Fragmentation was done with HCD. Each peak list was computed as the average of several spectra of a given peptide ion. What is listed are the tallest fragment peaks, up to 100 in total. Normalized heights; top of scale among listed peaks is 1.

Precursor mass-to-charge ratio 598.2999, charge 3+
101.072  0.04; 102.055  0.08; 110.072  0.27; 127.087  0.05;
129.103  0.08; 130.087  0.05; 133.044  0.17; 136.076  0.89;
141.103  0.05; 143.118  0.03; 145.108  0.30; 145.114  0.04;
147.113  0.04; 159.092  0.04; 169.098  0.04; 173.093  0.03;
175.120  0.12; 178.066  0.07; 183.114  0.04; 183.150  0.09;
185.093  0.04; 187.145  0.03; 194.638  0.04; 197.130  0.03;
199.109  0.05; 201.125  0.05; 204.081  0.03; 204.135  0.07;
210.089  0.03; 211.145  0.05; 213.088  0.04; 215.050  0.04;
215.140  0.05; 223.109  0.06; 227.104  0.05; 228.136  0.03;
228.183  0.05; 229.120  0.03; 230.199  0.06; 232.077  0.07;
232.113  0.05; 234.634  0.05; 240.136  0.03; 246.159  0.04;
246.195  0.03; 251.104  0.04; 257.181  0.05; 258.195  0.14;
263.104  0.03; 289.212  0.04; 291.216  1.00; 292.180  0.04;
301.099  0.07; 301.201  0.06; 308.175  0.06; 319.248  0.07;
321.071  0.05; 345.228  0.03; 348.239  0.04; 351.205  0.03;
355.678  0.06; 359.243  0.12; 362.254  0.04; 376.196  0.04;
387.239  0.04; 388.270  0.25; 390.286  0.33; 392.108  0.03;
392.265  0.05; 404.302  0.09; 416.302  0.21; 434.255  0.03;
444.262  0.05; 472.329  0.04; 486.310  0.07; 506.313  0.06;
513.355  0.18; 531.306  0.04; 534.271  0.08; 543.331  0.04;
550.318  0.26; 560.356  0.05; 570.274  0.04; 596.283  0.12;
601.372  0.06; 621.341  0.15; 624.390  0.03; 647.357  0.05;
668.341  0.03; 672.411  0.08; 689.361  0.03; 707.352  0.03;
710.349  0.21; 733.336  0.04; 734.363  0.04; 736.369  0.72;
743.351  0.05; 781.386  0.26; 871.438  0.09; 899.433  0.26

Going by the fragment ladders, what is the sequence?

Precursor m/z 598.2999 at 3+ works out to 1791.878 Da neutral mass.

For the y series, read from the C-terminus and start from water plus a proton (19.018):
y1 291.216: +272.198 = K(+144.10)
y2 390.286: +99.070 = V
y? 550.318: +160.032 = perhaps C + G (order unknown)
y? 710.349: +160.031 = perhaps C + G (order unknown)
y? 781.386: +71.037 = A
Difference between MH+ and the last y ion: 1011.50 = unidentified residues

b ladder, read from the N-terminal end, beginning with a proton (1.007):
b1 258.195: +257.188 = L/I with the terminal +144.10
b2 359.243: +101.048 = T
b3 506.313: +147.070 = F
b4 621.341: +115.028 = D
b5 736.369: +115.028 = D
b6 899.433: +163.064 = Y

The complement of y 781.386 lies 113.07 from b 899.433: L/I

That gives [+144.1021]-LTFDDYLA[gap 160.031][gap 160.032]VK[+144.1021]; these steps do not settle the rest. I and L are not distinguished.

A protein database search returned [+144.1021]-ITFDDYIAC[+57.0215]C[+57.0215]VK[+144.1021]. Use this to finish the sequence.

160.031: C[+57.0215], 160.031 by calculation
160.032: C[+57.0215], 160.031 by calculation
Its calculated mass is 1791.878 Da, and the precursor gives 1791.878.

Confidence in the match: 99%
Fragment assignments:
  291.216 y1 +K[+144.1021]
  390.286 y2 +V
  550.318 y3 +C[+57.0215]
  710.349 y4 +C[+57.0215]
  355.678 y4^2+
  781.386 y5 +A
  258.195 b1 +[+144.1021]-I
  359.243 b2 +T
  506.313 b3 +F
  621.341 b4 +D
  736.369 b5 +D
  899.433 b6 +Y
  230.199 a1
  871.438 a6
  204.081 int. AC[+57.0215]-CO
  232.077 int. AC[+57.0215]
  263.104 int. FD
  321.071 int. C[+57.0215]C[+57.0215]
  392.108 int. AC[+57.0215]C[+57.0215]
  133.044 imm C(cam)
  136.076 imm Y
  145.108 cleaved tag